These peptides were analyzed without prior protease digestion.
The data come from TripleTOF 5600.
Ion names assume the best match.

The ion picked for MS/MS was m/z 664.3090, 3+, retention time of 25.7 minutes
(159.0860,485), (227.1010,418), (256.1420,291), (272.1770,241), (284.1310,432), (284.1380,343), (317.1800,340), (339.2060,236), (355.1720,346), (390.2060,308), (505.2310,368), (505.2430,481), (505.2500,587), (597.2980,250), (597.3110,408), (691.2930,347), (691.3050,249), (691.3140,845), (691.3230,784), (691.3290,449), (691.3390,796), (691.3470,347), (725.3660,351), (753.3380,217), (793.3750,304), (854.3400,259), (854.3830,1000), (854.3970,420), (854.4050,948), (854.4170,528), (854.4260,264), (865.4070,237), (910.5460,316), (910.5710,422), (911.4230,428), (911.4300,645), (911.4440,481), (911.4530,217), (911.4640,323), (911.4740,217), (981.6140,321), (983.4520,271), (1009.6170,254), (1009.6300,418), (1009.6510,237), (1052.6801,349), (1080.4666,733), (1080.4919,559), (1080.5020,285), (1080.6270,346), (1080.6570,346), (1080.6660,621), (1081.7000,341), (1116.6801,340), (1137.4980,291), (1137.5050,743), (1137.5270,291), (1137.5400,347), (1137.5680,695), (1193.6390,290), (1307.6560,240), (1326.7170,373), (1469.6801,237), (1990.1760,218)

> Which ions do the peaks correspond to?
b3 (355.1720); y3 (390.2060); y4 (505.2310); b5 (597.2980); y5 (691.3140); b6 (725.3660); y12-18^2 (753.3380); y6 (854.3830); b7 (854.4050); b8 (911.4230); y7 (983.4520); y8 (1080.4666); y9 (1137.4980); b10 (1137.5270); b12-17 (1469.6801)

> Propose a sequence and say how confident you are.
* APWIEQEGPEYWDRNT [99%]